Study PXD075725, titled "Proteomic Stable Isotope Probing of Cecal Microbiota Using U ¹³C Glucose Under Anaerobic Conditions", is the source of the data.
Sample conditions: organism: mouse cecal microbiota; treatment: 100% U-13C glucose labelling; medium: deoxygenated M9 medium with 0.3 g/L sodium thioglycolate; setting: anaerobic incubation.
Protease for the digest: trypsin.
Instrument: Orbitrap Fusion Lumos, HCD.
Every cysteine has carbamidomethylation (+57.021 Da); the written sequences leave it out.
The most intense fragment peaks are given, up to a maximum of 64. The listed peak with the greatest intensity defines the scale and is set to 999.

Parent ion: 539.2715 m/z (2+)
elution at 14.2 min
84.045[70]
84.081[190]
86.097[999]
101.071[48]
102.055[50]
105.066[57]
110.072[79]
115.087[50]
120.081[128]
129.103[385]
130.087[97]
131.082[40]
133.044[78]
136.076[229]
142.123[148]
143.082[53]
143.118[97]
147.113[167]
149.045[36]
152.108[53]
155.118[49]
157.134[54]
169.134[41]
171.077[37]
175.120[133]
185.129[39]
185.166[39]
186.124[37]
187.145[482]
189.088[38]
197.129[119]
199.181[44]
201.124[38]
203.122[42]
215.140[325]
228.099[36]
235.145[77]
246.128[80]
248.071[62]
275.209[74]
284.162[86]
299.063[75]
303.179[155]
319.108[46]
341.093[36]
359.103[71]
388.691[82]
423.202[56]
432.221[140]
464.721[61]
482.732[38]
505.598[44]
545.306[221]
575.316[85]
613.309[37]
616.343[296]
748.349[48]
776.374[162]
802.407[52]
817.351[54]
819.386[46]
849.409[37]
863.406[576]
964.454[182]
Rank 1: ITSCALEGAR
Est. probability: 99%
Next best: none close
Mods: only the fixed ones | Chemical formula: C43H76N14O16S | Theoretical neutral mass: 1076.5284 Da | Matched intensity: 60% | Backbone bonds with an ion: 8 of 9 | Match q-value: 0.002 | Measured neutral mass: 1076.528 Da | Specificity: one end was not made by the enzyme | Order not fixed by the main ion series: G8-A9
What each peak is: 86.097 -> Imm-L/I | 863.406 -> y8 | 187.145 -> a2 | 215.140 -> b2 | 616.343 -> y6 | 545.306 -> y5 | 964.454 -> y9 | 776.374 -> y7 | 303.179 -> y3 | 432.221 -> y4 | 175.120 -> y1 | 197.129 -> b2-H2O | 284.162 -> b3-H2O | 388.691 -> y7^2+ | 133.044 -> Imm-C(cam) | 84.045 -> Imm-E-H2O | 248.071 -> int. SC | 423.202 -> y8-H2O^2+ | 157.134 -> int. AL-CO | 102.055 -> Imm-E | 319.108 -> int. SCA | 185.129 -> int. AL | 482.732 -> y9^2+ | 189.088 -> int. TS | 171.077 -> int. TS-H2O